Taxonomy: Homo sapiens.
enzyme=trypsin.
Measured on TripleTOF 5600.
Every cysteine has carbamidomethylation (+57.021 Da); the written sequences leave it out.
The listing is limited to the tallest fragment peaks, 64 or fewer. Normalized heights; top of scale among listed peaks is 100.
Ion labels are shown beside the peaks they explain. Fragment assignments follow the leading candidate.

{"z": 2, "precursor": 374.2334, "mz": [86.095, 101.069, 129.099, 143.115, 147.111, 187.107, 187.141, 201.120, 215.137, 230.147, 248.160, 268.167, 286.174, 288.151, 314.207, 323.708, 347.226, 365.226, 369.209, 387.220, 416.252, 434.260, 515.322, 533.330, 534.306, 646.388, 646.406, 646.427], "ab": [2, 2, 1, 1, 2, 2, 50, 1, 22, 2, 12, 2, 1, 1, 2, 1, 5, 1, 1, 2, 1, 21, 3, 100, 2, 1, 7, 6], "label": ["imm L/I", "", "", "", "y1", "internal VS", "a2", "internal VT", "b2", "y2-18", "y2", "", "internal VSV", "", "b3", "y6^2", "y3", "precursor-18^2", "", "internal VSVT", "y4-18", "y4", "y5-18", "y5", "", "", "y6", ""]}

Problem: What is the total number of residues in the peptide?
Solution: It contains 7 residues.

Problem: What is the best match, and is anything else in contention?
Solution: TLVSVTK - high

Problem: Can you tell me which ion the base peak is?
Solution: At m/z 533.330: y5, corresponding to the last 5 residues (VSVTK), charge 1+.

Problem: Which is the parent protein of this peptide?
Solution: Putative heat shock protein HSP 90-alpha A4 (HSP90AA4P, Q58FG1), residues 248 to 254; number of other genes with the same peptide: 2.